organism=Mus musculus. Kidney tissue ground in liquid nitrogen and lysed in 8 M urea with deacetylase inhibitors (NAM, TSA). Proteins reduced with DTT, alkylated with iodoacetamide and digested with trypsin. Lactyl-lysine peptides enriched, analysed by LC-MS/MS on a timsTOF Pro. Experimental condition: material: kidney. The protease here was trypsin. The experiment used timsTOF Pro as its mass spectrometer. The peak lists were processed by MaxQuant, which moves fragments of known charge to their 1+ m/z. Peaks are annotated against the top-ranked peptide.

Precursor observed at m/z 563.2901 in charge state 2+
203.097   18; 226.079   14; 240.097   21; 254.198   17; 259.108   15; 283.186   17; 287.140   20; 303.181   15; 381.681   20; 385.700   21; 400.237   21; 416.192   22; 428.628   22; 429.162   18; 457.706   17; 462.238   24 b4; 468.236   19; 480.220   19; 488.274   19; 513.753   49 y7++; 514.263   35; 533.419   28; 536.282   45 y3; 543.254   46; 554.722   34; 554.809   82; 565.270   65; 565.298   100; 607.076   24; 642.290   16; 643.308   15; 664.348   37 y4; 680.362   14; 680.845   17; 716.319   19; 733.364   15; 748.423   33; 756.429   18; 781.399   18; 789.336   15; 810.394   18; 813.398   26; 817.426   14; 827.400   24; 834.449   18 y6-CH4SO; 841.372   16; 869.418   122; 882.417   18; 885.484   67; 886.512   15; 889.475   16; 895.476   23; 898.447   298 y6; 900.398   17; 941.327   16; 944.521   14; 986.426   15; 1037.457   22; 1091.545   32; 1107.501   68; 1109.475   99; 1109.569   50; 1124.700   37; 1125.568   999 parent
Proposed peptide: VQSFQM[+15.9949]K[+86.0368]R
Certainty: 35%
Observed mass: 1124.566 Da